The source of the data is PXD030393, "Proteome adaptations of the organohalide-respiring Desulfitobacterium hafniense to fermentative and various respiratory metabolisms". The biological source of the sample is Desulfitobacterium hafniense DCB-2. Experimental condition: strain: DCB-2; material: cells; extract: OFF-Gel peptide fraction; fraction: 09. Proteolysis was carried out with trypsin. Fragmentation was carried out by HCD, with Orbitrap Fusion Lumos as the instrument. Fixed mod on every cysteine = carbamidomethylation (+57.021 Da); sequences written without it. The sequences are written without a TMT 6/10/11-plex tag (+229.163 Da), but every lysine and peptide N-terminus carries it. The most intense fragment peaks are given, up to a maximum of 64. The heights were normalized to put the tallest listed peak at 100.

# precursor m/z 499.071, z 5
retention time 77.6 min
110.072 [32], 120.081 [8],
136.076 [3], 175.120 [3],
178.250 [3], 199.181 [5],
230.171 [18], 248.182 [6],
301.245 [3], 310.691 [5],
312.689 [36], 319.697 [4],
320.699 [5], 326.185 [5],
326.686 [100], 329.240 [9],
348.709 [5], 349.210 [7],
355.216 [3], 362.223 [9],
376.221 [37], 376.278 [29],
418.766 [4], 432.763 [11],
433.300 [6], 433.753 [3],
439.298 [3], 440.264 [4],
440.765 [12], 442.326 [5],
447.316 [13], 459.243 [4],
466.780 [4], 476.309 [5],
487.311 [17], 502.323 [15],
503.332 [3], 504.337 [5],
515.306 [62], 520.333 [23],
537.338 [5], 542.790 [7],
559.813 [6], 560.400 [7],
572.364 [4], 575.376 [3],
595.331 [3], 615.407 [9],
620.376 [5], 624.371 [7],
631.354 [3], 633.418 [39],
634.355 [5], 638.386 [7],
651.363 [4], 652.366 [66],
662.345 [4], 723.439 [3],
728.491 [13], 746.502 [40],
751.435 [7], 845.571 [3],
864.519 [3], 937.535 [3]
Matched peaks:
ion	m/z
y1	376.278
y6++	466.780
y8++	559.813
y9++	595.331
b3	572.364
b4++	355.216
b7++	542.790
imm. H	110.072
imm. F	120.081
intact tag	230.171
Potential peptides:
1) TLQHLM(ox)DAFAGESQANRK: strong, 90%
Mods: oxidation on M6
Formula: C101[13C]8H177N29[15N]2O33S
Calculated mass: 2490.3055 Da
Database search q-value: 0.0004
Organism: Desulfitobacterium hafniense
Precursor neutral mass: 2490.319 Da
Likely also present: HGLTIDALAK (3+), giving y2 447.316, b3 537.338, y3 560.400, b4 638.386, b7 937.535